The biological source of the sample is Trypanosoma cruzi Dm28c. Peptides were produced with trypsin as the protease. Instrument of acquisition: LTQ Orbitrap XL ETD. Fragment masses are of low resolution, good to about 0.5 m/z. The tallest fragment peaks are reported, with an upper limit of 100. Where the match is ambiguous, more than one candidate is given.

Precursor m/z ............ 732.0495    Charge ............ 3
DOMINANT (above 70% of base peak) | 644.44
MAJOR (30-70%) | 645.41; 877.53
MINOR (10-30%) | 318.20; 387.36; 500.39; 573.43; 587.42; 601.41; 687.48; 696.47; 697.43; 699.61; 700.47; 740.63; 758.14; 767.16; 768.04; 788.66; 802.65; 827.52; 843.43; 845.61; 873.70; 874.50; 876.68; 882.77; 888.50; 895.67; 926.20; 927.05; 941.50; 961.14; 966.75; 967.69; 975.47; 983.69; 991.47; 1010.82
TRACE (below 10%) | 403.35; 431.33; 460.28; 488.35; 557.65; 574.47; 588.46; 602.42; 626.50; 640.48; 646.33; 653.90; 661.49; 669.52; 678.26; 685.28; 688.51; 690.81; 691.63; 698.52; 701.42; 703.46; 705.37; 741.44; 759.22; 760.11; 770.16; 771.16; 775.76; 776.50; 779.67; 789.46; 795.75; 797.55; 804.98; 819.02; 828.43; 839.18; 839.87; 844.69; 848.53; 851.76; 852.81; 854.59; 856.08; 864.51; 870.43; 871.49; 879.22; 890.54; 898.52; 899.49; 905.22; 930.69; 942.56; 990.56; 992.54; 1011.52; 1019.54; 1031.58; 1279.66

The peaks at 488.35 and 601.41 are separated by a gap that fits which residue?
Gap 113.06: leucine or isoleucine (L/I), residue mass 113.08.

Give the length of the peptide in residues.
Its length is 22 residues.

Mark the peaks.
387.36 is y3 +IVR | 500.39 is y4 +I | 587.42 is y5 +S | 644.44 is y6 +G | 802.65 is y8 +SA | 1031.58 is y10 +DN | 653.90 is y13^2 +SST | 797.55 is y16^2 +GTE | 882.77 is y18^2 +GL | 318.20 is b3 +IGF | 431.33 is b4 +L | 488.35 is b5 +G | 601.41 is b6 +L | 888.50 is b9 +GTE | 975.47 is b10 +S | 740.63 is b15^2 | 961.14 is b20^2 | 1010.82 is b21^2 +V | 626.50 is y6-H2O | 898.52 is y9-H2O | 870.43 is b9-H2O | 895.67 is b19-H2O^2 | 573.43 is b12-H2O^2 or a6 | 588.46 is y5+i | 602.42 is b6+i | 645.41 is y6+i

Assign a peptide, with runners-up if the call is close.
  IGFLGLGTESSTDNSAGSIIVR: 99%

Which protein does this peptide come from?
Hydroxymethylglutaryl-coenzyme A synthase N-terminal domain-containing protein (TCDM_09531, V5B9Q1), residues 78 to 99.